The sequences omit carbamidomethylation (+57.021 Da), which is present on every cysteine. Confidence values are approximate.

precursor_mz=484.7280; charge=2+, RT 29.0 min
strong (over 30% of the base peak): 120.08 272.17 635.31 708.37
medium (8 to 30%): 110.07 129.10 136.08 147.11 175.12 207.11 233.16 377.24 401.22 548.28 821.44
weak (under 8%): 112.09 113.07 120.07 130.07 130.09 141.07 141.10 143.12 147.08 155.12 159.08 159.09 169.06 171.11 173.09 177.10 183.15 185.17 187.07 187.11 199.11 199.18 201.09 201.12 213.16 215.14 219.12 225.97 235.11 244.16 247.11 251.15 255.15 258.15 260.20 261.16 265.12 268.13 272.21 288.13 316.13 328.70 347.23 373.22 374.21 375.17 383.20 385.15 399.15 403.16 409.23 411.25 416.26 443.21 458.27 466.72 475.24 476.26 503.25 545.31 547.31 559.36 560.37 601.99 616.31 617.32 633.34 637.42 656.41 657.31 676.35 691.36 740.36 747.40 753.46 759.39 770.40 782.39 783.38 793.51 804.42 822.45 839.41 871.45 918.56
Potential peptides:
1. EGFSFEPR	firm
Molecular formula: C44H61N11O14; Calculated monoisotopic mass: 967.4399 Da; Backbone bonds with an ion: 7 of 7
Fragment annotation: y1 = 175.12 | y2 = 272.17 | y3 = 401.22 | y4 = 548.28 | y5 = 635.31 | y6 = 782.39 | y7 = 839.41 | b2 = 187.07 | y2-NH3 = 255.15 | y3-H2O = 383.20 | b2-H2O = 169.06 | b3-H2O = 316.13 | b4-H2O = 403.16 | a2 = 159.08 | imm(R-NH3) = 112.09 | imm(F) = 120.08

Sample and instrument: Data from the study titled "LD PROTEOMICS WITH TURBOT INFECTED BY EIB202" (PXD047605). The specimen is from Scophthalmus maximus. The sample: material: liver lipid droplets; time: 48 hours post-injection; treatment: PBS injection (control). Cleaved with trypsin. The spectra come from Q Exactive HF, and fragmentation was by HCD.